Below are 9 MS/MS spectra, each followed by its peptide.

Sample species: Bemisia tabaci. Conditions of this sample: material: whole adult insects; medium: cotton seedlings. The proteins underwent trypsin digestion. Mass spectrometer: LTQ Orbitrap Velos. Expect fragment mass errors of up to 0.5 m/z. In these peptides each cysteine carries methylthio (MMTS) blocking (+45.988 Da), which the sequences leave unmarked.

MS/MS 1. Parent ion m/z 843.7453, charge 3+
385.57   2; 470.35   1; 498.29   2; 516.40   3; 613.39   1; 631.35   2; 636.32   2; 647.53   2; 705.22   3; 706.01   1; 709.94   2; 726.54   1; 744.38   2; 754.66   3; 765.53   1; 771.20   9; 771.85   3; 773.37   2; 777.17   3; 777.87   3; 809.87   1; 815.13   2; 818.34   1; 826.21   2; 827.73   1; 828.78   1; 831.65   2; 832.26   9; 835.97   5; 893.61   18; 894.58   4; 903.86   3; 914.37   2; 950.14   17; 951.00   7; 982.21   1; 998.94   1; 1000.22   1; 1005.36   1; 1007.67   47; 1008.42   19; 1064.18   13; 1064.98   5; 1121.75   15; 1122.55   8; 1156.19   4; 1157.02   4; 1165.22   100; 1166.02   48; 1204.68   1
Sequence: SLSDLDLDYVDM[Oxidation]YLIHAPFGTK (fairly high)
Explained intensity: 63%
Bonds covered: 10 of 21
Protein's organism: Bemisia tabaci
Neutral mass: 2528.214 Da
Residues whose order the peaks leave open: S1-L2, M12-K22
Peak assignments:
| m/z | ion |
|---|---|
| 647.53 | y11(2+) |
| 705.22 | y12(2+) |
| 754.66 | y13(2+) |
| 835.97 | y14(2+) |
| 893.61 | y15(2+) |
| 950.14 | y16(2+) |
| 1007.67 | y17(2+) |
| 1064.18 | y18(2+) |
| 709.94 | y18(3+) |
| 1121.75 | y19(2+) |
| 1165.22 | y20(2+) |
| 777.17 | y20(3+) |
| 516.40 | b5 |
| 1156.19 | y20-H2O(2+) |
| 771.20 | y20-H2O(3+) |
| 498.29 | b5-H2O |

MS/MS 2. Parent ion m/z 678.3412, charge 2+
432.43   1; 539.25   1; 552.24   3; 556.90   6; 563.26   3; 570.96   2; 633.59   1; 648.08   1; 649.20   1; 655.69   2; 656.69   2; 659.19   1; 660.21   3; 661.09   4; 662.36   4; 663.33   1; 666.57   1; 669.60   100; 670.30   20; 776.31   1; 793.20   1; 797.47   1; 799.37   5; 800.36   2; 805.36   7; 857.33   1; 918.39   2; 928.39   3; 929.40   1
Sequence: QDALEHVMAVSR (fairly high)
Explained intensity: 79%
Bonds covered: 5 of 11
Protein's organism: Bemisia tabaci
Neutral mass: 1354.668 Da
Residues whose order the peaks leave open: Q1-D2, A3-L4, M8-R12
Peak assignments:
| m/z | ion |
|---|---|
| 563.26 | y5 |
| 662.36 | y6 |
| 799.37 | y7 |
| 928.39 | y8 |
| 556.90 | y10(2+) |
| 669.60 | precursor-H2O(2+) |
| 670.30 | precursor-NH3(2+) |
| 663.33 | y6 isotope |
| 800.36 | y7 isotope |
| 929.40 | y8 isotope |

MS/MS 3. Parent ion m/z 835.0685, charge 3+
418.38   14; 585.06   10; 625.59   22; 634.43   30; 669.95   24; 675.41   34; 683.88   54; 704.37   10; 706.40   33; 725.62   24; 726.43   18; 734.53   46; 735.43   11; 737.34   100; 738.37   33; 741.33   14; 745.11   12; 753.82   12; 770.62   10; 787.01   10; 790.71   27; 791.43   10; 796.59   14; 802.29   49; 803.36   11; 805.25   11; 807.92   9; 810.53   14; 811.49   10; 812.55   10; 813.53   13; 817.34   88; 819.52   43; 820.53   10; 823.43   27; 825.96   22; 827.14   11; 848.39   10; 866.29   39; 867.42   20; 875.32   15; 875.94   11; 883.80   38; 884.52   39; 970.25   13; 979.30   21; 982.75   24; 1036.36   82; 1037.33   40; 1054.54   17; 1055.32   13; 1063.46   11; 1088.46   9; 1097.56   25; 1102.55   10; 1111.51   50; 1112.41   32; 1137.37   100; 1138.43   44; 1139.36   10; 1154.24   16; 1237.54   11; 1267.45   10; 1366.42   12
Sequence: VPGGDKPELEMNVTGLEPNSEYK (fairly high)
Explained intensity: 51%
Bonds covered: 9 of 22
Protein's organism: Bemisia tabaci
Neutral mass: 2502.184 Da
Residues whose order the peaks leave open: G3-E10, M11-N12, P18-K23
Peak assignments:
| m/z | ion |
|---|---|
| 737.34 | y6 |
| 866.29 | y7 |
| 979.30 | y8 |
| 1036.36 | y9 |
| 1137.37 | y10 |
| 741.33 | y13(2+) |
| 1154.24 | y21(2+) |
| 802.29 | y22(3+) |
| 1267.45 | b12 |
| 634.43 | b12(2+) |
| 1366.42 | b13 |
| 683.88 | b13(2+) |
| 734.53 | b14(2+) |
| 819.52 | b16(2+) |
| 883.80 | b17(2+) |
| 848.39 | y7-H2O |
| 753.82 | b15-H2O(2+) |
| 810.53 | b16-H2O(2+) |
| 738.37 | y6 isotope |
| 867.42 | y7 isotope |
| 1037.33 | y9 isotope |
| 1138.43 | y10 isotope |

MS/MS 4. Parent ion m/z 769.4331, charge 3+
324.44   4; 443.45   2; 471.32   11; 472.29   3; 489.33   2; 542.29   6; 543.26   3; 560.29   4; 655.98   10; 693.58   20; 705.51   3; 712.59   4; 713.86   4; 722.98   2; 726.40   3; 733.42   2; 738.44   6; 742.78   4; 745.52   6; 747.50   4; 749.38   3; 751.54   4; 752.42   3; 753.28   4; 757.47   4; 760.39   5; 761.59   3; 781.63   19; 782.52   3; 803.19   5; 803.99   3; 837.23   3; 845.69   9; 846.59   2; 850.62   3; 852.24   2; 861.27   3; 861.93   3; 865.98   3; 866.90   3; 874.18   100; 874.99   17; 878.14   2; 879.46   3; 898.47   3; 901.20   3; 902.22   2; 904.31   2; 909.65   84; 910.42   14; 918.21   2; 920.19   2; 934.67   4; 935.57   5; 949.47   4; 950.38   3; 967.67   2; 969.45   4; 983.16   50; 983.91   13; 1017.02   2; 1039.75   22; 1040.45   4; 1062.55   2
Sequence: EVLFAGQPVGLLIATSQHLANK (fairly high)
Explained intensity: 63%
Bonds covered: 8 of 21
Protein's organism: Bemisia tabaci
Neutral mass: 2305.277 Da
Residues whose order the peaks leave open: E1-V2, P8-I13, T15-K22
Peak assignments:
| m/z | ion |
|---|---|
| 898.47 | y8 |
| 969.45 | y9 |
| 781.63 | y15(2+) |
| 845.69 | y16(2+) |
| 874.18 | y17(2+) |
| 909.65 | y18(2+) |
| 983.16 | y19(2+) |
| 655.98 | y19(3+) |
| 1039.75 | y20(2+) |
| 693.58 | y20(3+) |
| 489.33 | b4 |
| 560.29 | b5 |
| 745.52 | b7 |
| 471.32 | b4-H2O or b9(2+) |

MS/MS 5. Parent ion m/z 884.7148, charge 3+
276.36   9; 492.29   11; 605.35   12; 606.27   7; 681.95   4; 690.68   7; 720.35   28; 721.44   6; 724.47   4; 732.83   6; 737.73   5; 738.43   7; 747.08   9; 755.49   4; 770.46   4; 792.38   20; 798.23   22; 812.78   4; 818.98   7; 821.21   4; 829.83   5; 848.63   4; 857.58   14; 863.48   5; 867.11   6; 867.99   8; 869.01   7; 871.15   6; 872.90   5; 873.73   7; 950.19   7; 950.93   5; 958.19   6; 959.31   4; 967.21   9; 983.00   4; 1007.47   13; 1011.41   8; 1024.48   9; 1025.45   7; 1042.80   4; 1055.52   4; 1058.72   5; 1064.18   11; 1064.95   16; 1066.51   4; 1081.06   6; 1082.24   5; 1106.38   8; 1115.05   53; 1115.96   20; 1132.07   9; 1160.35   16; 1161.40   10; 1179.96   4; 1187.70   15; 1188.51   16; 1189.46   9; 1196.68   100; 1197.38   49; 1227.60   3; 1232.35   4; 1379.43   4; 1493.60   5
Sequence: FLYTNNWMHGDICQYDITDTR (high)
Explained intensity: 53%
Bonds covered: 12 of 20
Protein's organism: Bemisia tabaci
Neutral mass: 2651.123 Da
Residues whose order the peaks leave open: F1-L2, N6-W7, M8-D11, Q14-Y15, T18-D19, T20-R21
Peak assignments:
| m/z | ion |
|---|---|
| 276.36 | y2 |
| 492.29 | y4 |
| 605.35 | y5 |
| 720.35 | y6 |
| 1011.41 | y8 |
| 1160.35 | y9 |
| 857.58 | y14(2+) |
| 1007.47 | y16(2+) |
| 1064.18 | y17(2+) |
| 1115.05 | y18(2+) |
| 1196.68 | y19(2+) |
| 798.23 | y19(3+) |
| 1379.43 | b11 |
| 747.08 | b12(2+) |
| 967.21 | b15(2+) |
| 1024.48 | b16(2+) |
| 1081.06 | b17(2+) |
| 1187.70 | y19-H2O(2+) |
| 606.27 | y5 isotope |
| 721.44 | y6 isotope |
| 1161.40 | y9 isotope |

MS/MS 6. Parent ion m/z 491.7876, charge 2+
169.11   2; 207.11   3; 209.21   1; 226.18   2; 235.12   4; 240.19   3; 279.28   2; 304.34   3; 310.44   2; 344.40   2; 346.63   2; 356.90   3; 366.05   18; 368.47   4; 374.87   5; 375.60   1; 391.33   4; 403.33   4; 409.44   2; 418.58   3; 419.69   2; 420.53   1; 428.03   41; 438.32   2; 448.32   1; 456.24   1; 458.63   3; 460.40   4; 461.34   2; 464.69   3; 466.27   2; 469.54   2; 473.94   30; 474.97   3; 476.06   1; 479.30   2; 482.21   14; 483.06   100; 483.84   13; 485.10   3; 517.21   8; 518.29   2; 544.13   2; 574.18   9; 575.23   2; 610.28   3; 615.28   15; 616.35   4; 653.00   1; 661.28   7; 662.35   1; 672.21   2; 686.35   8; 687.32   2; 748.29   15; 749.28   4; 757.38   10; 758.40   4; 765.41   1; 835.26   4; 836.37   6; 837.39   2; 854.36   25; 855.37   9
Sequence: KPAAPAASAAK (high)
Explained intensity: 54%
Bonds covered: 5 of 10
Protein's organism: Bemisia tabaci
Neutral mass: 981.561 Da
Residues whose order the peaks leave open: P5-A9, A10-K11
Peak assignments:
| m/z | ion |
|---|---|
| 615.28 | y7 |
| 686.35 | y8 |
| 757.38 | y9 |
| 854.36 | y10 |
| 428.03 | y10(2+) |
| 226.18 | b2 |
| 765.41 | b9 |
| 279.28 | b3-H2O |
| 748.29 | b9-NH3 |
| 483.06 | precursor-H2O(2+) |
| 616.35 | y7 isotope |
| 687.32 | y8 isotope |
| 749.28 | b9-NH3 isotope |
| 758.40 | y9 isotope |
| 855.37 | y10 isotope |

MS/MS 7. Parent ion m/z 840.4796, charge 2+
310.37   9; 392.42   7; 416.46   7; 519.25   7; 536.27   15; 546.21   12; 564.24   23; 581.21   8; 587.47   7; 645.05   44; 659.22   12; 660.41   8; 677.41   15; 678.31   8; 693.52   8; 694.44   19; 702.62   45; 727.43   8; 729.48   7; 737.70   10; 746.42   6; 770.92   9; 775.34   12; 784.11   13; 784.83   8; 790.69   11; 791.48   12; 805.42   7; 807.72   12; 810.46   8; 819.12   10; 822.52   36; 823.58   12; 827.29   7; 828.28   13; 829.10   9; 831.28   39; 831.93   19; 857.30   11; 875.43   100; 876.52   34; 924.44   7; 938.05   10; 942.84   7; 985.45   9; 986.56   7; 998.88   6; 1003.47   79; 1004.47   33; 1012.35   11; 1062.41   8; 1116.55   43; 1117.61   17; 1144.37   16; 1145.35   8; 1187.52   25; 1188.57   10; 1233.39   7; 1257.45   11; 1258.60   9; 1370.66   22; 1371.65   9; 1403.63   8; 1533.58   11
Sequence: LYDTAIKPLELLYK (fairly high)
Explained intensity: 63%
Bonds covered: 10 of 13
Protein's organism: Bemisia tabaci
Neutral mass: 1678.945 Da
Residues whose order the peaks leave open: P8-E10, Y13-K14
Peak assignments:
| m/z | ion |
|---|---|
| 536.27 | y4 |
| 875.43 | y7 |
| 1003.47 | y8 |
| 1116.55 | y9 |
| 1187.52 | y10 |
| 645.05 | y11(2+) |
| 1403.63 | y12 |
| 702.62 | y12(2+) |
| 784.11 | y13(2+) |
| 564.24 | b5 |
| 805.42 | b7 |
| 1144.37 | b10 |
| 1257.45 | b11 |
| 1370.66 | b12 |
| 519.25 | y4-NH3 |
| 857.30 | y7-H2O |
| 985.45 | y8-H2O |
| 546.21 | b5-H2O |
| 659.22 | b6-H2O |
| 831.28 | precursor-H2O(2+) |
| 876.52 | y7 isotope |
| 1004.47 | y8 isotope |
| 1117.61 | y9 isotope |
| 1145.35 | b10 isotope |
| 1188.57 | y10 isotope |
| 1258.60 | b11 isotope |
| 1371.65 | b12 isotope |

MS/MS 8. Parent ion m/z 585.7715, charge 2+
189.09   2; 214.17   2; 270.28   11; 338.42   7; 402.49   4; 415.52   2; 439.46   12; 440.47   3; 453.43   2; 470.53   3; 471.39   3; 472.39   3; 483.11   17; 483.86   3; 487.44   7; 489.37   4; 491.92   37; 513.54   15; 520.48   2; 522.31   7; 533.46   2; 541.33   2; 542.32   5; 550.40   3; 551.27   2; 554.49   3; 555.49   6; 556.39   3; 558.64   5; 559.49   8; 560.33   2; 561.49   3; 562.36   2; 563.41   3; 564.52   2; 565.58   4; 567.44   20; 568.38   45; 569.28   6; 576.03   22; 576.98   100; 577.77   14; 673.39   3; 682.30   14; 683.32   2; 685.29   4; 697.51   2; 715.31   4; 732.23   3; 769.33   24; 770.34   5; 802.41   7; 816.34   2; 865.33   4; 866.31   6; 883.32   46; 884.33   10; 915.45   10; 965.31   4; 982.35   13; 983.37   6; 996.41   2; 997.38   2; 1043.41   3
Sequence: STVNSNETYR (high)
Explained intensity: 63%
Bonds covered: 8 of 9
Protein's organism: Bemisia tabaci
Neutral mass: 1169.528 Da
Residues whose order the peaks leave open: T8-Y9
Peak assignments:
| m/z | ion |
|---|---|
| 439.46 | y3 |
| 568.38 | y4 |
| 682.30 | y5 |
| 769.33 | y6 |
| 883.32 | y7 |
| 982.35 | y8 |
| 491.92 | y8(2+) |
| 542.32 | y9(2+) |
| 189.09 | b2 |
| 489.37 | b5 |
| 732.23 | b7 |
| 996.41 | b9 |
| 865.33 | y7-H2O |
| 866.31 | y7-NH3 |
| 270.28 | b3-H2O |
| 715.31 | b7-NH3 |
| 816.34 | b8-NH3 |
| 576.98 | precursor-H2O(2+) |
| 440.47 | y3 isotope |
| 569.28 | y4 isotope |
| 683.32 | y5 isotope |
| 770.34 | y6 isotope |
| 884.33 | y7 isotope |
| 983.37 | y8 isotope |

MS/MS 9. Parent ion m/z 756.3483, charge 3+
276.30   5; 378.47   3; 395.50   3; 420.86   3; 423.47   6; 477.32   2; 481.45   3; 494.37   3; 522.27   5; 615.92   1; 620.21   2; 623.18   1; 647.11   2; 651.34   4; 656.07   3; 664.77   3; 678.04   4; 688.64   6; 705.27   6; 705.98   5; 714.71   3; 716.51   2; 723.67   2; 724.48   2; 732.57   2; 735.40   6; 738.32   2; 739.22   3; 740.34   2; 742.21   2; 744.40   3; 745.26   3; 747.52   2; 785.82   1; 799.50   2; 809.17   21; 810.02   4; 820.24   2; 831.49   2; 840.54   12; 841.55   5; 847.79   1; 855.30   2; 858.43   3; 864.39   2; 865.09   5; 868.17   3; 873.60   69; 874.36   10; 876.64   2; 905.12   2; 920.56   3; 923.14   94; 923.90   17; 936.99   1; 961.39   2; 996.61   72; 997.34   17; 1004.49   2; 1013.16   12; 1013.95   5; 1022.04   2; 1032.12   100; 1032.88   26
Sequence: GFAFVEFDDYDPVDKICLK (high)
Explained intensity: 62%
Bonds covered: 6 of 18
Protein's organism: Bemisia tabaci
Neutral mass: 2266.023 Da
Residues whose order the peaks leave open: G1-F2, V5-E6, D9-K19
Peak assignments:
| m/z | ion |
|---|---|
| 678.04 | y11(2+) |
| 735.40 | y12(2+) |
| 923.14 | y15(2+) |
| 996.61 | y16(2+) |
| 1032.12 | y17(2+) |
| 276.30 | b3 |
| 651.34 | b6 |
| 809.17 | y13(2+) or b14(2+) |
| 873.60 | y14(2+) or b15(2+) |